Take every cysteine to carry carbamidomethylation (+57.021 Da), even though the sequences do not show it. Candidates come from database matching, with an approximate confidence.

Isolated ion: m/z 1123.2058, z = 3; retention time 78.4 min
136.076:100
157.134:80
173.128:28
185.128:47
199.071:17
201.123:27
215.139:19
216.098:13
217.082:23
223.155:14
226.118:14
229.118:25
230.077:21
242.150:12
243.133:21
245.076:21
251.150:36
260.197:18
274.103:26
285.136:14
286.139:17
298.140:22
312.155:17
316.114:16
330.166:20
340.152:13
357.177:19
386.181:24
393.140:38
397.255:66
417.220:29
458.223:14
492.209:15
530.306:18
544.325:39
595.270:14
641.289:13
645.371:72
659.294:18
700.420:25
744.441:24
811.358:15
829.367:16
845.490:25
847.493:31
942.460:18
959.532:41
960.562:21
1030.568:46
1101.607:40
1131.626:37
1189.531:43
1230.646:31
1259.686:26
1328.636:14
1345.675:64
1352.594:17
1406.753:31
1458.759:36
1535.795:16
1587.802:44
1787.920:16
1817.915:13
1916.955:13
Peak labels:
ion	m/z
y_2	260.20
y_3	397.26
y_4	544.33
y_5	645.37
y_6	744.44
y_7	845.49
y_8	959.53
y_9	1030.57
y_10	1101.61
y_11	1230.65
y_12	1345.68
y_13	1458.76
y_14	1587.80
y_16	1787.92
y_17	1916.96
b_2	185.13
b_3	242.15
b_4	357.18
b_5	458.22
b_8	659.29
b_13	1189.53
b_14	1352.59
y_12-17	1328.64
b_8-18	641.29
b_10-18	829.37
b_11-18	942.46
a_2	157.13
internal SI-28	173.13
internal DT-18	199.07
internal SI	201.12
internal TI	215.14
internal NT	216.10
internal DT	217.08
internal HL-28	223.16
internal VE	229.12
internal ND	230.08
internal IE	243.13
internal DE	245.08
internal HL	251.15
internal GDT	274.10
internal FH	285.14
internal LGD	286.14
internal ESI-18	312.16
internal DEA	316.11
internal ESI	330.17
internal TFH	386.18
internal NDY	393.14
internal NDYV	492.21
imm Y	136.08
ID: ALGDTGGSSTINDYVESIEIDEAANTVTFHLK
Estimated confidence: 0.99
Mods: none | Formula: C145H227N37O55 | Calculated mass: 3366.6103 Da | Share of listed intensity explained: 82% | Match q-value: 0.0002 | Protein match: Peptide ABC transporter, peptide-binding protein OppA (oppA, Q73NT1) | Position in protein: 127-158 | Protein's organism: Treponema denticola | Measured neutral mass: 3366.596 Da

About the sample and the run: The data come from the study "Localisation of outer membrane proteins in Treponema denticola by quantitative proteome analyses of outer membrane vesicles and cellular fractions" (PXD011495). Origin (species): Treponema denticola ATCC 35405. The proteins underwent trypsin digestion. Instrument = Q Exactive.